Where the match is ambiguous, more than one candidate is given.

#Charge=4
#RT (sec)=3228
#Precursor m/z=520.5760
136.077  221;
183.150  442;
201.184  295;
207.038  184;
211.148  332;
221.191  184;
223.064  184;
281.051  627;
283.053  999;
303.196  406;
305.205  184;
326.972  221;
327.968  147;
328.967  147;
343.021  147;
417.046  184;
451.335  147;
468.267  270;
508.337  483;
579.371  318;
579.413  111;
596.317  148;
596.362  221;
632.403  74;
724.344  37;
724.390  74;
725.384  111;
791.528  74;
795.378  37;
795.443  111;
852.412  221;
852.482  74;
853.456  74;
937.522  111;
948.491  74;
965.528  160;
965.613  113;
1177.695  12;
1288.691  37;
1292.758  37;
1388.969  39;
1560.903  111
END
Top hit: [+304.2054]-YQQAGLPLIVLAGK[+304.2054]
Confidence: confident, 99%
Alternatives: n/a
Modified residues: an iTRAQ 8-plex tag on the N-terminus and an iTRAQ 8-plex tag on K14 | Formula: C83[13C]14H163N23[15N]2O24 | Monoisotopic mass: 2078.2713 Da | Precursor mass error: +1.7 ppm | Matched intensity: 20% | From protein: Cytoplasmic aconitate hydratase (ACO1, P21399) | Location: 759-772 | Protein's organism: Homo sapiens | Measured neutral mass: 2078.275 Da | Order not fixed by the main ion series: A4-L6, P7-I9, V10-L11, G13-K14
Peak labels: 136.08 -> imm(Y), 468.27 -> b1, 508.34 -> y2, 579.37 -> y3, 724.39 -> b3, 791.53 -> y5, 948.49 -> b6-NH3, 965.53 -> b6

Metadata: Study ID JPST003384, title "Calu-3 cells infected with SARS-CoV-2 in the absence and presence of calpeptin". The biological material was derived from Homo sapiens. Recorded for this sample: strain: Calu-3; material: cells. The protein sample was treated with trypsin for digestion. Acquisition was done on TripleTOF 5600.